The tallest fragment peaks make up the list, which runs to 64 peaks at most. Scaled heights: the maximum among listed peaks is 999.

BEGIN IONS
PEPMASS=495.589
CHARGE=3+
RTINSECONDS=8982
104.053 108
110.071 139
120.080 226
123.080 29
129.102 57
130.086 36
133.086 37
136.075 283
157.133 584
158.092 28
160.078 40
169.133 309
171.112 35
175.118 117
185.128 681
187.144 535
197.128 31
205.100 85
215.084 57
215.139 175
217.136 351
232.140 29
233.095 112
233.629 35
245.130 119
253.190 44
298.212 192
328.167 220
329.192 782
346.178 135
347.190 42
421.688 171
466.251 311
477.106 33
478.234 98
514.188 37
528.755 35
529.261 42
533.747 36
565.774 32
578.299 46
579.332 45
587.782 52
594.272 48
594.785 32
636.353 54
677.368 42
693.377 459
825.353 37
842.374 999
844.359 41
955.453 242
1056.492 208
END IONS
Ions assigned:
175.118,y1
232.140,y2
329.192,y3
466.251,y4
233.629,y4++
579.332,y5
636.353,y6
693.377,y7
347.190,y7++
842.374,y8
421.688,y8++
955.453,y9
478.234,y9++
1056.492,y10
528.755,y10++
594.272,y11++
185.128,b2
298.212,b3
158.092,y1-NH3
825.353,y8-NH3
157.133,a2
171.112,internal GI
187.144,internal TL-CO
197.128,internal TL-H2O
205.100,internal MT-CO
215.084,internal MT-H2O
215.139,internal TL
217.136,internal LM-CO
233.095,internal MT
245.130,internal LM
328.167,internal LMT-H2O
346.178,internal LMT
104.053,immonium M
110.071,immonium H
529.261,y10++ isotope
Putative peptide: LALMTLC[Methylthio]GGIHPGR, high
Modifications: methylthio (MMTS) blocking on C7; Chemical formula: C63H109N19O16S3; Explained intensity: 84%; Cleavages seen: 12 of 13; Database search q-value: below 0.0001; Precursor neutral mass: 1483.745 Da; Order taken from the database: L1-A2

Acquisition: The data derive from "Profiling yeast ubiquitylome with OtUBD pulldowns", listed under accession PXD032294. The origin of the sample is Saccharomyces cerevisiae. The sample: material: whole cell lysate, affinity pulldown eluate; medium: YPD; time: mid-exponential phase. Enzyme used for proteolysis: trypsin. Note that the instrument was Q Exactive.